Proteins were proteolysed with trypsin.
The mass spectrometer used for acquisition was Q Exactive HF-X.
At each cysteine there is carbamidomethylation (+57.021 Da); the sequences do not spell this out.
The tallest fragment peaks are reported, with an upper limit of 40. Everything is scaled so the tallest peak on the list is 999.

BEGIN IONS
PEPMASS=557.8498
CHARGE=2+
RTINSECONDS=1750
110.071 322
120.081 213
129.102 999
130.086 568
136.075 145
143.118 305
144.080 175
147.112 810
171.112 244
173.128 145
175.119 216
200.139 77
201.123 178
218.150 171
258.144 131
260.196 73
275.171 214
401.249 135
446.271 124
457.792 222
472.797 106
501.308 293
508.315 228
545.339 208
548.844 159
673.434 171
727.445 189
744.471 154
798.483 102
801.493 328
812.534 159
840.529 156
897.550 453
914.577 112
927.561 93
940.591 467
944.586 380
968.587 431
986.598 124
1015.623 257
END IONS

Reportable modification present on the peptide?
No, nothing to report.

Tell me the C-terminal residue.
K, that is, lysine.

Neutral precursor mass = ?
Taking the proton mass 1.00728 off the m/z and then multiplying by 2 gives 1113.685 Da.

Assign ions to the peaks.
129.102 y1-H2O | 130.086 y1-NH3 | 143.118 a2 | 147.112 y1 | 171.112 b2 | 200.139 y2-H2O | 201.123 y2-NH3 | 218.150 y2 | 258.144 b3 | 472.797 y9 2+ | 548.844 parent-H2O 2+ | 727.445 b7 | 744.471 y7 | 840.529 y8-NH3 | 897.550 b9 | 927.561 y9-NH3 | 940.591 a10 | 944.586 y9 | 968.587 b10

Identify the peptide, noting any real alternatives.
GLSLTRVGLAK, confident, 98%